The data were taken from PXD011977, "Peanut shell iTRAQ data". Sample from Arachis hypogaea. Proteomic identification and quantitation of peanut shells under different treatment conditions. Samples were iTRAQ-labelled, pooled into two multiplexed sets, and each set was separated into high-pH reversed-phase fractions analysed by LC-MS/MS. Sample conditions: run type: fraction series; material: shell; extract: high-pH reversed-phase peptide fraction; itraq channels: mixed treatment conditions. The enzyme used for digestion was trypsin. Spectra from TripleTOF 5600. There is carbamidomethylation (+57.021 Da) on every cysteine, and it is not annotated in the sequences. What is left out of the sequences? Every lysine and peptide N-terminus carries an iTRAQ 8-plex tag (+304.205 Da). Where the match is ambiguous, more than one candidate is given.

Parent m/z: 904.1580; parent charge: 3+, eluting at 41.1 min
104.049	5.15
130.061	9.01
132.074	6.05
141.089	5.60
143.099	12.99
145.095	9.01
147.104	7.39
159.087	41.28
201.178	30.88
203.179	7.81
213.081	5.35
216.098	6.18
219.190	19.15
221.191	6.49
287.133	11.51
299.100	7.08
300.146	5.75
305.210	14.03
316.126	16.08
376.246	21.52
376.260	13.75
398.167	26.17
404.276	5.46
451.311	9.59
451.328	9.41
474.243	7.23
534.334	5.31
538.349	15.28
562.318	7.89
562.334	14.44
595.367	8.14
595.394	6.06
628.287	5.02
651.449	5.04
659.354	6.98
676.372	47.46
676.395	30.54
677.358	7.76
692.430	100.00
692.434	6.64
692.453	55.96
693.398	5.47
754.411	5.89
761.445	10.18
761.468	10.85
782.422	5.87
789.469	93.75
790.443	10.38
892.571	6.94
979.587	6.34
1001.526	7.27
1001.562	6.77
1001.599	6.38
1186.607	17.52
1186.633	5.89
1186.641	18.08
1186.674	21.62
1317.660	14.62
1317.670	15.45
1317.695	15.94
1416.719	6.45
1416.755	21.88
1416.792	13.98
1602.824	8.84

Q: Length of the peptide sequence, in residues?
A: Residue count: 19.

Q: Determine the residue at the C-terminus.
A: Lysine, i.e. K.

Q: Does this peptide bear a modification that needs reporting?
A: No, none to report.

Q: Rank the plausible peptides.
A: AWNLPDGQMVWESSLPGSK - very strong, 99%

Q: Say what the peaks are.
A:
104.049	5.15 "?"
130.061	9.01 "?"
132.074	6.05 "?"
141.089	5.60 "?"
143.099	12.99 "?"
145.095	9.01 "?"
147.104	7.39 "?"
159.087	41.28 "?"
201.178	30.88 "?"
203.179	7.81 "?"
213.081	5.35 "?"
216.098	6.18 "?"
219.190	19.15 "?"
221.191	6.49 "?"
287.133	11.51 "?"
299.100	7.08 "?"
300.146	5.75 "?"
305.210	14.03 "whole tag"
316.126	16.08 "?"
376.246	21.52 "b1"
376.260	13.75 "?"
398.167	26.17 "int. PDGQ"
404.276	5.46 "?"
451.311	9.59 "y1"
451.328	9.41 "?"
474.243	7.23 "?"
534.334	5.31 "a2"
538.349	15.28 "y2"
562.318	7.89 "?"
562.334	14.44 "b2"
595.367	8.14 "y3"
595.394	6.06 "?"
628.287	5.02 "?"
651.449	5.04 "?"
659.354	6.98 "b3-NH3"
676.372	47.46 "b3"
676.395	30.54 "?"
677.358	7.76 "?"
692.430	100.00 "y4"
692.434	6.64 "?"
692.453	55.96 "?"
693.398	5.47 "?"
754.411	5.89 "?"
761.445	10.18 "?"
761.468	10.85 "?"
782.422	5.87 "?"
789.469	93.75 "b4"
790.443	10.38 "?"
892.571	6.94 "?"
979.587	6.34 "y7"
1001.526	7.27 "b6"
1001.562	6.77 "?"
1001.599	6.38 "?"
1186.607	17.52 "b8"
1186.633	5.89 "?"
1186.641	18.08 "?"
1186.674	21.62 "?"
1317.660	14.62 "b9"
1317.670	15.45 "?"
1317.695	15.94 "?"
1416.719	6.45 "b10"
1416.755	21.88 "?"
1416.792	13.98 "?"
1602.824	8.84 "b11"

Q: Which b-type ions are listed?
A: b1, b2, b3, b4, b6, b8, b9, b10 and b11.

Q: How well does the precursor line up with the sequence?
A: Computed m/z 904.1421, giving +17.5 ppm error.